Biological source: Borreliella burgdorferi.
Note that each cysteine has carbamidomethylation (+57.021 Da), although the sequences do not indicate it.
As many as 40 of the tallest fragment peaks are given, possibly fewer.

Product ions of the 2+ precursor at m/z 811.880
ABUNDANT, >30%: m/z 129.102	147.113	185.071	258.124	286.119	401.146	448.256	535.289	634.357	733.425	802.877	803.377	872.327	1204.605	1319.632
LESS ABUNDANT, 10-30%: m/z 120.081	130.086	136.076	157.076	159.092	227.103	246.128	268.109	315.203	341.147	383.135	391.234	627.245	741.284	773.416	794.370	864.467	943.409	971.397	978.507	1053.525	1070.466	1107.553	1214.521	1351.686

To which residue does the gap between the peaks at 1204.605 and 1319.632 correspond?
The step is 115.027; aspartate (D) has residue mass 115.027 and matches it.

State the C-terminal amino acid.
Lysine (K)

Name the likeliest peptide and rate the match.
W(ox)TDPENMVVSGPFK (confidence 0.99)

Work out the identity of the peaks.
147.113 = y1, 391.234 = y3, 448.256 = y4, 535.289 = y5, 634.357 = y6, 733.425 = y7, 864.467 = y8, 978.507 = y9, 1107.553 = y10, 1204.605 = y11, 1319.632 = y12, 129.102 = y1-H2O, 130.086 = y1-NH3, 286.119 = b2-H2O, 401.146 = b3-H2O, 627.245 = b5-H2O, 741.284 = b6-H2O, 872.327 = b7-H2O, 971.397 = b8-H2O, 1070.466 = b9-H2O, 1214.521 = b11-H2O, 802.877 = prec-H2O^2, 227.103 = internal-PE, 341.147 = internal-PEN, 120.081 = F immonium, 159.092 = W immonium, 803.377 = prec-H2O^2 isotope

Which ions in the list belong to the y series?
y1, y3, y4, y5, y6, y7, y8, y9, y10, y11 and y12.

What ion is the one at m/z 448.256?
The peak at m/z 448.256 belongs to y4, i.e. the last 4 residues (GPFK), charge 1+.